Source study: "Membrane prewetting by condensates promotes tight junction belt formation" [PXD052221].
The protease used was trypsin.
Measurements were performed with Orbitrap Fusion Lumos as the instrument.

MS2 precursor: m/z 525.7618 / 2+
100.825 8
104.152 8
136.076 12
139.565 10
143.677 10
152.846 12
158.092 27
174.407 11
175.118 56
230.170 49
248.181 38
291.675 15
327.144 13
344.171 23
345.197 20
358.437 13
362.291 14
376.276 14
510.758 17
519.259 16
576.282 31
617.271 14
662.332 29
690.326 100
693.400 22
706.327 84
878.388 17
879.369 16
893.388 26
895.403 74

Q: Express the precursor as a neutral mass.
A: A neutral mass of 1049.509 Da follows from (m/z − 1.00728) × 2.

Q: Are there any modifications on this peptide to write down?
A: Yes, namely a TMT 6/10/11-plex tag on the N-terminus.

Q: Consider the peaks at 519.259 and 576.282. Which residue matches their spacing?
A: Subtraction gives 57.023, which matches the residue mass of glycine (G) (57.021).

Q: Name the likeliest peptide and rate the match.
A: [TMT6plex]-DSSGNWR
Estimated probability: 95%

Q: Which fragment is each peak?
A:
158.09	y1-NH3
175.12	y1
230.17	cleaved tag
344.17	y2-NH3
345.20	b1
519.26	b3
576.28	b4
662.33	a5
690.33	b5
706.33	y6

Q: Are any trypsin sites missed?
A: Missed cleavages: none.

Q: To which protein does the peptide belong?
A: Protein N-terminal glutamine amidohydrolase (NTAQ1, A0A8P0SVH3), residues 153 to 159.

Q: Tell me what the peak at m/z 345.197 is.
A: The annotation at m/z 345.197 is b1, which stands for the first residue (D), charge 1+.